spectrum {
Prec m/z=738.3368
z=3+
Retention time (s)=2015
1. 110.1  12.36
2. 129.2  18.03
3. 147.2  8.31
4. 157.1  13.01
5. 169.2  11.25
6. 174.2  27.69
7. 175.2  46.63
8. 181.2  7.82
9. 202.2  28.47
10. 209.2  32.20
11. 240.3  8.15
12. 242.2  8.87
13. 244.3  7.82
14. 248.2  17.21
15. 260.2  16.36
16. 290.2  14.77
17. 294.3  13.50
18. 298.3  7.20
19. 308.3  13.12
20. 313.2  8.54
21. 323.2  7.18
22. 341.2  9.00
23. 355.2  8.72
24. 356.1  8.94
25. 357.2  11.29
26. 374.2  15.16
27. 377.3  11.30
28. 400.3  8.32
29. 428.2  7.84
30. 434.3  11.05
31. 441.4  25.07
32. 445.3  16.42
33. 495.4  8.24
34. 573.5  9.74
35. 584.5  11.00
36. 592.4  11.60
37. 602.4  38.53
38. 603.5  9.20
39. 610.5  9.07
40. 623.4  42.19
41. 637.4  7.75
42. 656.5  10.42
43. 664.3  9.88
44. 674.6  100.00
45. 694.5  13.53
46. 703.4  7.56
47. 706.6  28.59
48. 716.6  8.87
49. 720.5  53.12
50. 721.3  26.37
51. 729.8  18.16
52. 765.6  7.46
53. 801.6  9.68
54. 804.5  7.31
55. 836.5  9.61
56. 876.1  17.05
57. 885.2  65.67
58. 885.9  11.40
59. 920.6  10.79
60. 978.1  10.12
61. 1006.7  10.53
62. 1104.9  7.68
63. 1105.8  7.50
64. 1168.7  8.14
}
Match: NSGDAPAATEGHTEATTPAGETK
Probability correct: 99%
Modified residues: none; Precursor mass error: +0.3 ppm; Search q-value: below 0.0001; Measured neutral mass: 2211.989 Da; Order not shown by the fragments: N1-S2, T9-A15, P18-A19
Fragment matches: imm. H = 110.1; y1-H2O = 129.2; y1 = 147.2; a2 = 174.2; b2 = 202.2; b3-NH3 = 242.2; y2 = 248.2; b4-H2O = 356.1; b4-NH3 = 357.2; b4 = 374.2; y3 = 377.3; b5-NH3 = 428.2; y4 = 434.3; b5 = 445.3; y6 = 602.4; y6 isotope = 603.5; y7 = 703.4; y15++ = 765.6; y8 = 804.5; y17++ = 836.5; y18-H2O++ = 876.1; y18++ = 885.2; y19++ = 920.6; y20++ = 978.1; y21++ = 1006.7

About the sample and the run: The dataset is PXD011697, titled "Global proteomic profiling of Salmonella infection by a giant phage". Experimental condition: organism: Salmonella enterica serovar Typhimurium; material: cells; medium: M9CA medium with glucose. Digestion enzyme: trypsin. The instrument was Orbitrap Fusion Lumos. Fragments were measured at unit resolution, so match them within 0.5 m/z.